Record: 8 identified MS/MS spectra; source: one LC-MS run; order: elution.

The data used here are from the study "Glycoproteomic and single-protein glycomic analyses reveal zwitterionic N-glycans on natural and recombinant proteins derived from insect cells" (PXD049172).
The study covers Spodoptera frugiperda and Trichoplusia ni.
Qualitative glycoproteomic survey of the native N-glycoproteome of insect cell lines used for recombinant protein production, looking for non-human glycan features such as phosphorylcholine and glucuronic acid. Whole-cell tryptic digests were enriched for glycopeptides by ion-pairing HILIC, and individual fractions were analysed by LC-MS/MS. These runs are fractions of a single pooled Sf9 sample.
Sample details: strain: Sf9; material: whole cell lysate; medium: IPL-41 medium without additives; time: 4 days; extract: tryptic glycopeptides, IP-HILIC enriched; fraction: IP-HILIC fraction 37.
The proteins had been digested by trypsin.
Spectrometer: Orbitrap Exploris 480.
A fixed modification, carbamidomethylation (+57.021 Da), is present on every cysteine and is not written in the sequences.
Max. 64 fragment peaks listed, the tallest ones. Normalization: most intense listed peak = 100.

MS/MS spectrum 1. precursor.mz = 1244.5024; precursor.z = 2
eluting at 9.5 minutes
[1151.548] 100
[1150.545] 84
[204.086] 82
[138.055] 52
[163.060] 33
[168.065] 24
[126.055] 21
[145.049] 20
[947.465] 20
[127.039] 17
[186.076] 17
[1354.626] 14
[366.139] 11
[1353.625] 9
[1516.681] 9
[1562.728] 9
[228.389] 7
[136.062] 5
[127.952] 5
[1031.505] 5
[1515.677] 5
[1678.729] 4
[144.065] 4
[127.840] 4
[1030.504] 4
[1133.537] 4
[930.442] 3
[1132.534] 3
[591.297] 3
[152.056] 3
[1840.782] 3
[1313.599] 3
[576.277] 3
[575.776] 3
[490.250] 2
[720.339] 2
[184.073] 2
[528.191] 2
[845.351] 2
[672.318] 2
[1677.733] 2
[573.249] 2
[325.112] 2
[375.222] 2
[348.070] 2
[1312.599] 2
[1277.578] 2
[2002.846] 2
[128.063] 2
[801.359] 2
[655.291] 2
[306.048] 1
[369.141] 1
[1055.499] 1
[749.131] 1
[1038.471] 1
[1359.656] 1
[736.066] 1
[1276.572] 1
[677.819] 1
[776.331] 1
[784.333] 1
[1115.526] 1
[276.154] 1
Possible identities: {"IN(HexNAc2Hex7)ETDVEK": "good"}
Matched intensity: 70% | Observed mass: 2486.990 Da | Order not fixed by the main ion series: I1-N2
Ions assigned: 1151.55 -> Y1 iso1, 1150.55 -> Y1, 204.09 -> HexNAc oxonium, 138.06 -> HexNAc fragment oxonium, 168.07 -> HexNAc-2H2O oxonium, 947.47 -> Y0, 186.08 -> HexNAc-H2O oxonium, 1354.63 -> Y2 iso1, 366.14 -> HexHexNAc oxonium, 1353.63 -> Y2, 1515.68 -> Y3, 144.07 -> HexNAc fragment oxonium, 591.30 -> y5, 576.28 -> Y1²⁺ iso1, 575.78 -> Y1²⁺, 490.25 -> y4, 720.34 -> y6, 528.19 -> Hex2HexNAc oxonium, 672.32 -> b6, 1677.73 -> Y4, 573.25 -> b5, 375.22 -> y3, 801.36 -> b7, 655.29 -> b6-NH3, 784.33 -> b7-NH3, 276.15 -> y2

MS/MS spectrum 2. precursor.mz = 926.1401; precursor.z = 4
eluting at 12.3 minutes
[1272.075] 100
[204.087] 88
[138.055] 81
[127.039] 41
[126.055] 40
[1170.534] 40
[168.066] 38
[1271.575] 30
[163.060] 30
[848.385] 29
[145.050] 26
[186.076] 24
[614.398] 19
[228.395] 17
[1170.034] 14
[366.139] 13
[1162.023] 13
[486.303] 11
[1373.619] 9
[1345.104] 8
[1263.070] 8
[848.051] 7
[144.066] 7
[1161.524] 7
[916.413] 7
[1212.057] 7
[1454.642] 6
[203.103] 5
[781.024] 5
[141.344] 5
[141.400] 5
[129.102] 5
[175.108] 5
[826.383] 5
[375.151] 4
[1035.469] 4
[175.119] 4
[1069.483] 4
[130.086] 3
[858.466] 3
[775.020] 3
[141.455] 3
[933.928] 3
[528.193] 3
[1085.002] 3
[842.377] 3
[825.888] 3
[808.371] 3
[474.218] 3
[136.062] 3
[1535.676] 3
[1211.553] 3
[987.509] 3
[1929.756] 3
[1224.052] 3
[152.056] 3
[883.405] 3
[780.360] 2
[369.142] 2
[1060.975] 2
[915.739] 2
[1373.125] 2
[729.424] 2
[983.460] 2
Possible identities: {"TTGDVTN(HexNAc2Hex5Fuc1)GSCACKEEDKPITR": "good"}
Matched intensity: 50% | Observed mass: 3700.531 Da | Order not fixed by the main ion series: G3-D4, T6-N7, G8-K13, P18-T20
Ions assigned: 204.09 -> HexNAc oxonium, 138.06 -> HexNAc fragment oxonium, 1170.53 -> Y0²⁺ iso1, 168.07 -> HexNAc-2H2O oxonium, 1271.58 -> Y1²⁺, 186.08 -> HexNAc-H2O oxonium, 614.40 -> y5, 1170.03 -> Y0²⁺, 366.14 -> HexHexNAc oxonium, 486.30 -> y4, 848.05 -> Y1³⁺, 144.07 -> HexNAc fragment oxonium, 203.10 -> b2, 175.11 -> a2, 826.38 -> y14²⁺ iso1, 375.15 -> b4, 175.12 -> y1, 858.47 -> y7, 528.19 -> Hex2HexNAc oxonium, 825.89 -> y14²⁺, 474.22 -> b5, 987.51 -> y8, 780.36 -> Y0³⁺, 915.74 -> Y2³⁺, 1373.13 -> Y2²⁺, 729.42 -> y6

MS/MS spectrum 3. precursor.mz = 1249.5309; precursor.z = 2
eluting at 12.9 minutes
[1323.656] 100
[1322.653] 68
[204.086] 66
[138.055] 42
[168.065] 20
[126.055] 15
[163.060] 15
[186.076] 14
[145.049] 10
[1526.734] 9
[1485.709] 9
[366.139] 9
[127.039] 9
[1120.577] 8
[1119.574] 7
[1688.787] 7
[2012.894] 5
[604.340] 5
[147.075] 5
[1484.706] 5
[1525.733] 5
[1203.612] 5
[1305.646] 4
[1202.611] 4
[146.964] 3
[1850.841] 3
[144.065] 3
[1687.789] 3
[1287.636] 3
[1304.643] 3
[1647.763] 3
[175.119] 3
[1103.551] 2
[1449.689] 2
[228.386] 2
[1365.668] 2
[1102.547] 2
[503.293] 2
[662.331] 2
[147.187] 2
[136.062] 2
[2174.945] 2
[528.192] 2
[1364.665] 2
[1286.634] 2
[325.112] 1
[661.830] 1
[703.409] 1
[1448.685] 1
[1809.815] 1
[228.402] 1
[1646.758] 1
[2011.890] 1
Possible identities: {"SSQN(HexNAc2Hex6)VTSQLR": "good"}
Matched intensity: 73% | Observed mass: 2497.047 Da | Order not fixed by the main ion series: S1-N4, S7-L9
Ions assigned: 1323.66 -> Y1 iso1, 1322.65 -> Y1, 204.09 -> HexNAc oxonium, 138.06 -> HexNAc fragment oxonium, 168.07 -> HexNAc-2H2O oxonium, 186.08 -> HexNAc-H2O oxonium, 366.14 -> HexHexNAc oxonium, 1120.58 -> Y0 iso1, 1119.57 -> Y0, 604.34 -> y5, 147.08 -> a2, 1525.73 -> Y2, 144.07 -> HexNAc fragment oxonium, 1687.79 -> Y3, 175.12 -> y1, 503.29 -> y4, 662.33 -> Y1²⁺ iso1, 528.19 -> Hex2HexNAc oxonium, 661.83 -> Y1²⁺, 703.41 -> y6, 2011.89 -> Y5

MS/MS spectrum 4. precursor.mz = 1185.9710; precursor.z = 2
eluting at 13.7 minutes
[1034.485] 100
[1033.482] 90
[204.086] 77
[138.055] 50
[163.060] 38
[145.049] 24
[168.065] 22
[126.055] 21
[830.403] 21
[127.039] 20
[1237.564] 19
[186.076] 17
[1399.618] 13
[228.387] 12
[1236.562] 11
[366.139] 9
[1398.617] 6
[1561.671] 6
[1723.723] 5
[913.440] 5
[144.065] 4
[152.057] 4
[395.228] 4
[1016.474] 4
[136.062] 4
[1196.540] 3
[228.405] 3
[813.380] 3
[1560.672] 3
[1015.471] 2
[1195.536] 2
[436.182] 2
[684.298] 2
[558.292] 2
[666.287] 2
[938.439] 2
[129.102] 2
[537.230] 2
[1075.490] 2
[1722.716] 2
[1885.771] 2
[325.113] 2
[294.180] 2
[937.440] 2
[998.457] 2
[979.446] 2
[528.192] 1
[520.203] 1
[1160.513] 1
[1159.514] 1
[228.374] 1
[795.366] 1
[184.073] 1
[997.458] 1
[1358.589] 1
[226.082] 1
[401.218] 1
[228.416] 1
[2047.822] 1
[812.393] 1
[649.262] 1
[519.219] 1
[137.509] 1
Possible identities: {"GTN(HexNAc2Hex7)YTFK": "good"}
Matched intensity: 67% | Observed mass: 2369.927 Da | Order not fixed by the main ion series: G1-N3
Ions assigned: 1034.49 -> Y1 iso1, 1033.48 -> Y1, 204.09 -> HexNAc oxonium, 138.06 -> HexNAc fragment oxonium, 168.07 -> HexNAc-2H2O oxonium, 830.40 -> Y0, 186.08 -> HexNAc-H2O oxonium, 1236.56 -> Y2, 366.14 -> HexHexNAc oxonium, 1398.62 -> Y3, 144.07 -> HexNAc fragment oxonium, 395.23 -> y3, 1560.67 -> Y4, 436.18 -> b4, 684.30 -> b6, 558.29 -> y4, 666.29 -> b6-H2O, 129.10 -> y1-H2O, 537.23 -> b5, 1722.72 -> Y5, 294.18 -> y2, 528.19 -> Hex2HexNAc oxonium, 520.20 -> b5-NH3, 519.22 -> b5-H2O

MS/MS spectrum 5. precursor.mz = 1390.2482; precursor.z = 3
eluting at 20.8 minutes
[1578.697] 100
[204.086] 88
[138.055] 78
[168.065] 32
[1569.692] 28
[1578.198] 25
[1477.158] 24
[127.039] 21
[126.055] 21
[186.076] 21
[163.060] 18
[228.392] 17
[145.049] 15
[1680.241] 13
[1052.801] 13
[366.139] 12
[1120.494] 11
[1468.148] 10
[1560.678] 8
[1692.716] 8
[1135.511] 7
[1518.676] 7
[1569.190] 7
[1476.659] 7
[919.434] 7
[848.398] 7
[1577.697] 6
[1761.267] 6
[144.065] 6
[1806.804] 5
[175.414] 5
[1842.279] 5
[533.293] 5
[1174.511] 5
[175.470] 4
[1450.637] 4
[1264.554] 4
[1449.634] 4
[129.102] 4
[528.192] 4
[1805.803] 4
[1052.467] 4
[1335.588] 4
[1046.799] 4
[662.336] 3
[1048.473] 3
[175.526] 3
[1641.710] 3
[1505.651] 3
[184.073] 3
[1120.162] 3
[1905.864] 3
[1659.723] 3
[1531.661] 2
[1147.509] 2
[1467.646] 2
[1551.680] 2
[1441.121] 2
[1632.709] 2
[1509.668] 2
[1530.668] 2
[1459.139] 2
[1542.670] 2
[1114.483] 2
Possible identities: {"ESEN(HexNAc2Hex5)KTEETVIDQNAESEAGEEKEEK": "good"}
Matched intensity: 55% | Observed mass: 4167.723 Da | Order not fixed by the main ion series: E1-V10, G20-E21, K23-K26
Ions assigned: 204.09 -> HexNAc oxonium, 138.06 -> HexNAc fragment oxonium, 168.07 -> HexNAc-2H2O oxonium, 1578.20 -> Y1²⁺, 1477.16 -> Y0²⁺ iso1, 186.08 -> HexNAc-H2O oxonium, 1052.80 -> Y1³⁺ iso1, 366.14 -> HexHexNAc oxonium, 1560.68 -> y14-NH3, 1692.72 -> y15, 1135.51 -> y10, 1476.66 -> Y0²⁺, 919.43 -> y8, 848.40 -> y7, 1577.70 -> y14, 144.07 -> HexNAc fragment oxonium, 1806.80 -> y16 iso1, 533.29 -> y4, 1174.51 -> y21-NH3²⁺, 1450.64 -> y13 iso1, 1264.55 -> y11, 1449.63 -> y13, 129.10 -> y1-H2O, 528.19 -> Hex2HexNAc oxonium, 1805.80 -> y16, 1052.47 -> Y1³⁺, 1335.59 -> y12, 662.34 -> y5, 1048.47 -> y9, 1120.16 -> Y2³⁺, 1147.51 -> b10

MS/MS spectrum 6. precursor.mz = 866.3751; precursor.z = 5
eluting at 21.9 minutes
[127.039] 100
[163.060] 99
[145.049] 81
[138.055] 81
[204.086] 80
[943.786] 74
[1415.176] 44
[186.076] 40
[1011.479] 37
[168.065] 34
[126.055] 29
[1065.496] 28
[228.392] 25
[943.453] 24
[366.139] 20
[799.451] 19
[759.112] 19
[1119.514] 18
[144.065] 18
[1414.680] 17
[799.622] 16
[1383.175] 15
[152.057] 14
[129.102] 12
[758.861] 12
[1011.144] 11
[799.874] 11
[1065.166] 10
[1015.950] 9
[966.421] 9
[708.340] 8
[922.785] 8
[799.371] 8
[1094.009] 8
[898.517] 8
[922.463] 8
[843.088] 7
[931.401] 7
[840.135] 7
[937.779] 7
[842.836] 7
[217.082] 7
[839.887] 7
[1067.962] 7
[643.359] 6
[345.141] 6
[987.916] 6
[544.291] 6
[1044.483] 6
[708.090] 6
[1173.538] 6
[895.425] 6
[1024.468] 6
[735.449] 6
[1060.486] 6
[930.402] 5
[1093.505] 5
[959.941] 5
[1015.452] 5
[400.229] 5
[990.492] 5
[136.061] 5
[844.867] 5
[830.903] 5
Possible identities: {"RLN(HexNAc2Hex8)GTHQTGCSSADNGAVGVVHM(ox)IK": "good"}
Matched intensity: 47% | Observed mass: 4326.839 Da | Order not fixed by the main ion series: R1-A17, G19-V20, H22-K25
Ions assigned: 138.06 -> HexNAc fragment oxonium, 204.09 -> HexNAc oxonium, 943.79 -> Y1³⁺ iso1, 1415.18 -> Y1²⁺ iso1, 186.08 -> HexNAc-H2O oxonium, 1011.48 -> Y2³⁺ iso1, 168.07 -> HexNAc-2H2O oxonium, 1065.50 -> Y3³⁺ iso1, 943.45 -> Y1³⁺, 366.14 -> HexHexNAc oxonium, 799.45 -> y7, 144.07 -> HexNAc fragment oxonium, 1414.68 -> Y1²⁺, 129.10 -> y1-H2O, 1011.14 -> Y2³⁺, 1065.17 -> Y3³⁺, 898.52 -> y8, 643.36 -> y5, 544.29 -> y4, 735.45 -> y7-CH4SO, 400.23 -> y7²⁺

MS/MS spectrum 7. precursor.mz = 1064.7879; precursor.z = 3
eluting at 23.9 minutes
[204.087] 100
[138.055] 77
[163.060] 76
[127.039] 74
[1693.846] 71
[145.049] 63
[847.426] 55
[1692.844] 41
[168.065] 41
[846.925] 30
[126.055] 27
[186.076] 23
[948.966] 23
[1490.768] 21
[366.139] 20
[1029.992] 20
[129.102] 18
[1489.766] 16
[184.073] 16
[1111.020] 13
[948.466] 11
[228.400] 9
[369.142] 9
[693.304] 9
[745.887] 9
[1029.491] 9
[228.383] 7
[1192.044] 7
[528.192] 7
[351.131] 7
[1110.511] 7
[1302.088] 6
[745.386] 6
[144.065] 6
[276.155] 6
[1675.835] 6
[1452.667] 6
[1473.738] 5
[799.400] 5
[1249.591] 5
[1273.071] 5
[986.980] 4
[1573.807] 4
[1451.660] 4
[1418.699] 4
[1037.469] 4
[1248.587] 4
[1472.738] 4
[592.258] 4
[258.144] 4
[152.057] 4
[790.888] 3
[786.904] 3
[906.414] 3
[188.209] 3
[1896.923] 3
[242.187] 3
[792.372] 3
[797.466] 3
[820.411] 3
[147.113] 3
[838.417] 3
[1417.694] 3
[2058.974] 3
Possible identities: {"IKGWVN(HexNAc2Hex8)VTSNDEK": "good"}
Matched intensity: 64% | Observed mass: 3191.342 Da | Order not fixed by the main ion series: I1-K2, G3-V5, S9-D11
Ions assigned: 204.09 -> HexNAc oxonium, 138.06 -> HexNAc fragment oxonium, 1693.85 -> Y1 iso1, 847.43 -> Y1²⁺ iso1, 1692.84 -> Y1, 168.07 -> HexNAc-2H2O oxonium, 846.93 -> Y1²⁺, 186.08 -> HexNAc-H2O oxonium, 948.97 -> Y2²⁺ iso1, 1490.77 -> Y0 iso1, 366.14 -> HexHexNAc oxonium, 1029.99 -> Y3²⁺ iso1, 129.10 -> y1-H2O, 1489.77 -> Y0, 1111.02 -> Y4²⁺ iso1, 948.47 -> Y2²⁺, 693.30 -> y6, 745.89 -> Y0²⁺ iso1, 1029.49 -> Y3²⁺, 528.19 -> Hex2HexNAc oxonium, 1110.51 -> Y4²⁺, 745.39 -> Y0²⁺, 144.07 -> HexNAc fragment oxonium, 276.16 -> y2, 1249.59 -> y11 iso1, 1248.59 -> y11, 592.26 -> y5, 258.14 -> y2-H2O, 906.41 -> y8, 242.19 -> b2, 792.37 -> y7, 797.47 -> b7, 147.11 -> y1

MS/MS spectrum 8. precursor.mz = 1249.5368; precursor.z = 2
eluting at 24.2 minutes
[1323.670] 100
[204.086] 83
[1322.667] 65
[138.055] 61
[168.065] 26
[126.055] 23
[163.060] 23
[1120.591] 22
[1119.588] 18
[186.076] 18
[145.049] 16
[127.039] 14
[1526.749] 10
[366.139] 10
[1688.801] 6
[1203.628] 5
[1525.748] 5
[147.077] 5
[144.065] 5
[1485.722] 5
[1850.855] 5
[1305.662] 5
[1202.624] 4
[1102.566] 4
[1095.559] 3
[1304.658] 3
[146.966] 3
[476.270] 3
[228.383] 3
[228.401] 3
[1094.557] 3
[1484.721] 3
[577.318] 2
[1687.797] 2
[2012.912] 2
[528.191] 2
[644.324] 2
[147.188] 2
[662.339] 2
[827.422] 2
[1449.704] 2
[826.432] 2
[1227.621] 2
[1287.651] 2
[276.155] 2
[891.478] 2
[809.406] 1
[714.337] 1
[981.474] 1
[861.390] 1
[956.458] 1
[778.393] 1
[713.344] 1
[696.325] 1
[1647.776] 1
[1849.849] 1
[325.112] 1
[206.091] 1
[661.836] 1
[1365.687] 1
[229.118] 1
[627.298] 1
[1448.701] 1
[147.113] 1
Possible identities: {"LDISN(HexNAc2Hex6)TSIEK": "good"}
Matched intensity: 72% | Observed mass: 2497.059 Da | Order not fixed by the main ion series: L1-D2, S4-N5, S7-I8
Ions assigned: 1323.67 -> Y1 iso1, 204.09 -> HexNAc oxonium, 1322.67 -> Y1, 138.06 -> HexNAc fragment oxonium, 168.07 -> HexNAc-2H2O oxonium, 1120.59 -> Y0 iso1, 1119.59 -> Y0, 186.08 -> HexNAc-H2O oxonium, 366.14 -> HexHexNAc oxonium, 1525.75 -> Y2, 144.07 -> HexNAc fragment oxonium, 476.27 -> y4, 577.32 -> y5, 1687.80 -> Y3, 528.19 -> Hex2HexNAc oxonium, 644.32 -> b6, 826.43 -> b8-H2O, 276.16 -> y2, 891.48 -> y8, 956.46 -> b9-NH3, 778.39 -> y7, 713.34 -> b7-H2O, 1849.85 -> Y4, 661.84 -> Y1²⁺, 229.12 -> b2, 627.30 -> b6-NH3, 147.11 -> y1